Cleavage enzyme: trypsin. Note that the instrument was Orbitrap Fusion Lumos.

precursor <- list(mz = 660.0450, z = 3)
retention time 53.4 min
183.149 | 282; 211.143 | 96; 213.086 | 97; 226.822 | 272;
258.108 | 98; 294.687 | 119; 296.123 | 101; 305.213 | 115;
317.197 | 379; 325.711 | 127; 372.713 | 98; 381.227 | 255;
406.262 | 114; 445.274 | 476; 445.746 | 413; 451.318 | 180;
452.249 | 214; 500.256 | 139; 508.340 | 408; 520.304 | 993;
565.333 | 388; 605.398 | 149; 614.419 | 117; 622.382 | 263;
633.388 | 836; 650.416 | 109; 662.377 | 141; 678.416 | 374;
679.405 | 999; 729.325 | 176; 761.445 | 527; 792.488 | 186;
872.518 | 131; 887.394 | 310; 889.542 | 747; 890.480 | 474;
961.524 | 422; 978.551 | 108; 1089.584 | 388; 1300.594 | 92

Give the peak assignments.
int PL-CO: 183.149
int PL: 211.143
int QE: 258.108
cleaved tag: 305.213
b1: 406.262
y6^2+: 445.274
y1: 451.318
y2: 508.340
b2: 520.304
a3: 605.398
y3: 622.382
b3: 633.388
y4-NH3: 662.377
y4: 679.405
b4: 761.445
y5: 792.488
y6-NH3: 872.518
y6: 889.542
b5: 890.480
b6: 961.524
b7: 1089.584

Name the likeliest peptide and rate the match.
(tmtpro)-TNLQEAQPLGNGK(tmtpro)
Estimated confidence: 0.99
Probable second peptide in the scan: (tmtpro)-M(ox)LLPDTVGTGGDSHTR (3+), giving y4 500.256, b2 565.333, b3 678.416, y7 729.325, y9 887.394